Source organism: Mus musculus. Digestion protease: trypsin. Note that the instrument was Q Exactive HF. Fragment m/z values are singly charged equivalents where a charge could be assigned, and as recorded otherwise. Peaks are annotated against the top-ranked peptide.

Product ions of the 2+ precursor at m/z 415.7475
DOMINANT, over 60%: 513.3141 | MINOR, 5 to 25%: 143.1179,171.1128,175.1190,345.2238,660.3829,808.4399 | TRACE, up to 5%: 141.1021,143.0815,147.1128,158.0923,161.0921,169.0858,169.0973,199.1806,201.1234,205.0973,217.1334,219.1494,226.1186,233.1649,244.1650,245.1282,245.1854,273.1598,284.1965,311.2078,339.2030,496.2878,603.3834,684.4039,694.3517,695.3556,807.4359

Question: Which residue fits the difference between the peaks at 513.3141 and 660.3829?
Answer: Delta = 147.0688; match: phenylalanine (F) (residue mass 147.0684).

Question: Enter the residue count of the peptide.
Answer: Peptide length = 8 residues.

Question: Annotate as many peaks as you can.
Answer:
mz,ion
175.1190,y1 +R
345.2238,y3 +GI
513.3141,y5 +PA
660.3829,y6 +F
171.1128,b2 +GL
158.0923,y1-17
496.2878,y5-17
143.1179,a2
141.1021,internal-PA-28
169.0973,internal-PA
217.1334,internal-FP-28
226.1186,internal-PAG
245.1282,internal-FP
339.2030,internal-PAGI

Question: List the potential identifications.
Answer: GLFPAGIR
Estimated probability: 99%

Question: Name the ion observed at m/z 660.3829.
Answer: That peak, m/z 660.3829, is y6: the last 6 residues (FPAGIR), charge 1+.

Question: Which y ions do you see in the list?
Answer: y1, y3, y5 and y6.

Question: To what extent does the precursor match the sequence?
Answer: Calc. m/z 415.7478, error -0.7 ppm.

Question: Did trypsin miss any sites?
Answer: None present.